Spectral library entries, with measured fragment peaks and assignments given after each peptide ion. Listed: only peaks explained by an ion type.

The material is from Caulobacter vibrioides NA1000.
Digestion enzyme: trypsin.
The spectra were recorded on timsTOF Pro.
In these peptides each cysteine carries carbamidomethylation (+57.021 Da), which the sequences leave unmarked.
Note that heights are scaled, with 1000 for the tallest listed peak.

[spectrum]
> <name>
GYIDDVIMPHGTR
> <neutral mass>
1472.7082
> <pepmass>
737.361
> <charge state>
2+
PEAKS
mz 221.09, i 30, ion b2 | mz 330.13, i 31, ion internal DDV |
mz 333.19, i 78, ion y3 | mz 334.17, i 37, ion b3 |
mz 344.14, i 98, ion internal IDD | mz 392.18, i 34, ion internal YID |
mz 443.21, i 108, ion internal IDDV | mz 449.20, i 62, ion b4 |
mz 453.22, i 29, ion y4-NH3 | mz 455.75, i 26, ion y8^2 |
mz 470.25, i 103, ion y4 | mz 507.21, i 22, ion internal YIDD |
mz 546.22, i 67, ion b5-H2O | mz 564.23, i 132, ion b5 |
mz 567.30, i 1000, ion y5 | mz 635.30, i 104, ion a6 |
mz 645.29, i 49, ion b6-H2O | mz 663.30, i 292, ion b6 |
mz 680.33, i 37, ion y6-H2O | mz 698.34, i 653, ion y6 |
mz 748.39, i 41, ion a7 | mz 776.38, i 97, ion b7 |
mz 811.42, i 636, ion y7 | mz 907.42, i 38, ion b8 |
mz 910.49, i 140, ion y8 | mz 1025.52, i 45, ion y9 |
mz 1140.54, i 384, ion y10 | mz 1253.63, i 196, ion y11 |
mz 1473.72, i 506, ion parent
ID confidence: high, 99%

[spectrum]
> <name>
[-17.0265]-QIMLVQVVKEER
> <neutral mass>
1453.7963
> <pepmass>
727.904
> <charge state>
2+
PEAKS
mz 228.13, i 12, ion internal VQ | mz 304.16, i 80, ion y2 |
mz 328.17, i 11, ion a3 | mz 356.16, i 203, ion b3 |
mz 433.21, i 38, ion y3 | mz 440.29, i 10, ion internal LVQV |
mz 441.25, i 118, ion a4 | mz 444.26, i 10, ion y7^2 |
mz 469.25, i 238, ion b4 | mz 561.30, i 63, ion y4 |
mz 568.32, i 140, ion b5 | mz 615.85, i 42, ion y10^2 |
mz 643.34, i 21, ion y5-NH3 | mz 660.37, i 230, ion y5 |
mz 696.38, i 30, ion b6 | mz 718.89, i 12, ion parent-H2O^2 |
mz 759.43, i 161, ion y6 | mz 795.44, i 34, ion b7 |
mz 869.49, i 19, ion y7-H2O | mz 870.47, i 85, ion y7-NH3 |
mz 887.49, i 315, ion y7 | mz 986.56, i 235, ion y8 |
mz 1099.64, i 16, ion y9 | mz 1151.64, i 35, ion b10 |
mz 1280.71, i 15, ion b11 | mz 1454.80, i 1000, ion parent
ID confidence: high, 99%

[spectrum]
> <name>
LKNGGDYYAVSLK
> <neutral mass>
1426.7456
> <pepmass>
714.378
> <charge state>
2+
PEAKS
mz 225.16, i 15, ion b2-NH3 | mz 242.19, i 30, ion b2 |
mz 334.17, i 12, ion internal YAV | mz 347.23, i 73, ion y3 |
mz 356.23, i 87, ion b3 | mz 442.16, i 13, ion internal DYY |
mz 446.30, i 43, ion y4 | mz 491.74, i 14, ion b9^2 |
mz 517.33, i 39, ion y5 | mz 575.78, i 15, ion b11-H2O^2 |
mz 585.30, i 48, ion b6 | mz 648.83, i 28, ion y12-H2O^2 |
mz 649.33, i 56, ion y12-NH3^2 | mz 680.40, i 43, ion y6 |
mz 843.45, i 79, ion y7 | mz 911.42, i 13, ion b8 |
mz 1053.54, i 14, ion a10 | mz 1054.52, i 13, ion y10-H2O |
mz 1072.53, i 77, ion y10 | mz 1081.52, i 47, ion b10 |
mz 1168.55, i 42, ion b11 | mz 1186.57, i 215, ion y11 |
mz 1314.67, i 283, ion y12 | mz 1427.75, i 1000, ion parent
ID confidence: high, 99%